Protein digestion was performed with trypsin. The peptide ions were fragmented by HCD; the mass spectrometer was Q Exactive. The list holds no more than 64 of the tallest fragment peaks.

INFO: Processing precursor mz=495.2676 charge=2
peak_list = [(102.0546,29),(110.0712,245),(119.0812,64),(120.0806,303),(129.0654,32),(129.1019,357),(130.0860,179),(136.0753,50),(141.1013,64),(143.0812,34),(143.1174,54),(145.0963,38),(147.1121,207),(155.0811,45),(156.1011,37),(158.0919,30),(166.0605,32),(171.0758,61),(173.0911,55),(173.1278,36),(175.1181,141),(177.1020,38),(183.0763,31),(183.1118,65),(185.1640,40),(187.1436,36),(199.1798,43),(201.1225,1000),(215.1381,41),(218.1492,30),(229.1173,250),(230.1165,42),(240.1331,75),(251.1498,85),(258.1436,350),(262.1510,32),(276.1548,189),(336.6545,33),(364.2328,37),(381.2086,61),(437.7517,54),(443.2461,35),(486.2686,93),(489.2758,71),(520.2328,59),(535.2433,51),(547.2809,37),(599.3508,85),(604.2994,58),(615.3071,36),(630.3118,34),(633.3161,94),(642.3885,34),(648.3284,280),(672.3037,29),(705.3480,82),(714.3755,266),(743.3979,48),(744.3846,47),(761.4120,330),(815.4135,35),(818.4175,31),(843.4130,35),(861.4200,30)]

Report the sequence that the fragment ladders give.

In neutral form, the 2+ precursor at m/z 495.2676 has a mass of 988.521 Da.

y-ion series, C-terminus onward, starting at 19.018 (water plus a proton):
y1 147.1121: +128.0943 = K
y2 276.1548: +129.0427 = E
y4 547.2809: +271.1261 = a gap consistent with D + R
y5 648.3284: +101.0475 = T
y6 761.4120: +113.0836 = L/I
Gap between the last y ion and the whole peptide (MH+): 228.12 = a gap consistent with D + L/I, or E + V

The b series goes from the N-terminus, and its starting value is a proton (1.007):
b2 229.1173: +228.1100 = a gap consistent with D + L/I, or E + V, or M + P
b4 443.2461: +214.1288 = a gap consistent with L/I + T
b5 599.3508: +156.1047 = R
b6 714.3755: +115.0247 = D
b7 843.4130: +129.0375 = E
Remaining mass between the last b ion and MH+ - H2O: 128.10 = K

So far the sequence reads [gap 228.1100]LTRDEK, with masses in place of the unread parts. L stands for leucine or isoleucine, which have the same mass.

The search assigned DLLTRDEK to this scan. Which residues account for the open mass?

- DL: calculated 228.111, observed 228.1100
Peptide mass: 988.519 Da (calculated).

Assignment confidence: 99%
Peak annotations: {"102.0546": "Imm-E", "129.1019": "y1-H2O", "130.0860": "y1-NH3", "147.1121": "y1", "187.1436": "internal-LT-CO", "201.1225": "a2", "215.1381": "internal-LT", "229.1173": "b2", "258.1436": "y2-H2O", "276.1548": "y2", "381.2086": "y6 2+", "437.7517": "y7 2+", "443.2461": "b4", "486.2686": "internal-LTRD", "547.2809": "y4", "599.3508": "b5", "630.3118": "y5-H2O", "648.3284": "y5", "714.3755": "b6", "743.3979": "y6-H2O", "744.3846": "y6-NH3", "761.4120": "y6", "843.4130": "b7"}